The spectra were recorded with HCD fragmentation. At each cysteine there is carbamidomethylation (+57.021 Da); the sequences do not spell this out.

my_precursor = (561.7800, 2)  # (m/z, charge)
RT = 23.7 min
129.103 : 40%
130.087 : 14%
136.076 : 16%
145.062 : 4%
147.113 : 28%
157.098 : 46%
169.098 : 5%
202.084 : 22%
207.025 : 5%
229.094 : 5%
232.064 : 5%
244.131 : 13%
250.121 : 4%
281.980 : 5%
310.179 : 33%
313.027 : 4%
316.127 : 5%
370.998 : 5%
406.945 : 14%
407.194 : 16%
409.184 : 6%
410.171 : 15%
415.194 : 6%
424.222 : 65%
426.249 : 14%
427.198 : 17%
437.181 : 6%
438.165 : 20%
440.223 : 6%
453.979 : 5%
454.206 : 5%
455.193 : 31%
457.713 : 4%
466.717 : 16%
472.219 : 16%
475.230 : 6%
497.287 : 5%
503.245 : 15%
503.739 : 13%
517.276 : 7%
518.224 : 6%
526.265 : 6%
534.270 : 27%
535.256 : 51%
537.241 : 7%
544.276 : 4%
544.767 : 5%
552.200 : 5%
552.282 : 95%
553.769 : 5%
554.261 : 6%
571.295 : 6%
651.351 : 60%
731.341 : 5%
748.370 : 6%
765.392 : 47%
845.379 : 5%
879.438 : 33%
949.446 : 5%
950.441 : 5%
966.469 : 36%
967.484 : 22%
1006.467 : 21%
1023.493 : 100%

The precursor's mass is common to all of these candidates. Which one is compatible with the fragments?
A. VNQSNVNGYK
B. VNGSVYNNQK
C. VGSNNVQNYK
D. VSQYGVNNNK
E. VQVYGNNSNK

Best fit: C
For the b and y ions, the match counts are 3 for A, 3 for B, 13 for C, 4 for D and 2 for E.

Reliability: highly likely, 90%
Fragment annotation: 129.103 a2, 130.087 y1-NH3, 136.076 immonium Y, 145.062 int GS, 147.113 y1, 157.098 b2, 202.084 int SN, 229.094 int NN, 244.131 b3, 310.179 y2, 316.127 int SNN, 407.194 y3-NH3, 415.194 int SNNV, 424.222 y3, 440.223 y7(2+), 454.206 b5-H2O, 455.193 b5-NH3, 472.219 b5, 475.230 y8-NH3(2+), 503.245 y9-H2O(2+), 503.739 y9-NH3(2+), 534.270 y4-H2O, 535.256 y4-NH3, 552.282 y4, 554.261 b6-NH3, 651.351 y5, 748.370 y6-NH3, 765.392 y6, 879.438 y7, 949.446 y8-NH3, 950.441 y8-NH3 13C, 966.469 y8, 1006.467 y9-NH3, 1023.493 y9